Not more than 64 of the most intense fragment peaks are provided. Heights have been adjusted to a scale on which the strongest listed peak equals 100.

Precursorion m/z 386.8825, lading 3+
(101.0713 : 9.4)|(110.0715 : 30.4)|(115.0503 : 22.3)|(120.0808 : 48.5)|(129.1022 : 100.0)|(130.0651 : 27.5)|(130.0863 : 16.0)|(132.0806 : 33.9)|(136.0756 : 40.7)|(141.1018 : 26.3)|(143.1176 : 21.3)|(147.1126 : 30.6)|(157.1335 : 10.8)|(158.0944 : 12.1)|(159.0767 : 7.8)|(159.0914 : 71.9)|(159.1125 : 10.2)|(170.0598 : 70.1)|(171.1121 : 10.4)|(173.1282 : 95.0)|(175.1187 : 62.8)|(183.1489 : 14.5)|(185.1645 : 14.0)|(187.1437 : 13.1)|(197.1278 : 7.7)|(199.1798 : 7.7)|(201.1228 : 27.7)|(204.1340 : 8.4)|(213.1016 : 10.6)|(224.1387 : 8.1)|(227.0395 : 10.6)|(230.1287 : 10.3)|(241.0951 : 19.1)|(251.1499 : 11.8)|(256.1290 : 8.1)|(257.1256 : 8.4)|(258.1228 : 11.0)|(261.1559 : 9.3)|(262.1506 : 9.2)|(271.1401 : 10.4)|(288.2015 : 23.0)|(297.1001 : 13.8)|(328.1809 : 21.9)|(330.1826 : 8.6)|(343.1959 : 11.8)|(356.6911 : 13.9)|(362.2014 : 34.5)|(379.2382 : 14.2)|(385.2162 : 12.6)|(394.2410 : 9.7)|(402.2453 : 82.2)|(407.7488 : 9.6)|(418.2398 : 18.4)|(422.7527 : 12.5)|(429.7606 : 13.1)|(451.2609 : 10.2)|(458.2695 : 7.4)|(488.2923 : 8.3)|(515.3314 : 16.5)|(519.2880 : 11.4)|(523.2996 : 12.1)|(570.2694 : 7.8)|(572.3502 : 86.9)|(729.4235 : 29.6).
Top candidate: WASK[+114.0429]GINIR - very strong, 99%
Intensity explained: 28%; Cleavages seen: 7 of 8; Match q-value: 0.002; Measured neutral mass: 1157.626 Da; Residues whose order the peaks leave open: W1-A2
Peak annotations:
158.0944  y1-NH3
159.0914  imm(W)
175.1187  y1
230.1287  a2
258.1228  b2
288.2015  y2
385.2162  y3-NH3
402.2453  y3
407.7488  y6 2+
451.2609  y7 2+
515.3314  y4
570.2694  b4-NH3
572.3502  y5

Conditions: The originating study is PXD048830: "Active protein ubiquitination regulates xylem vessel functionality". The sample material stems from Arabidopsis thaliana. The sample: material: seedling; treatment: dexamethasone (DEX); dose: 10 uM; time: 6 h; medium: Murashige and Skoog medium; extract: ubiquitin remnant (K-ε-GG) peptide immunoprecipitation. Cleaved with trypsin. Instrument: Q Exactive Plus, HCD.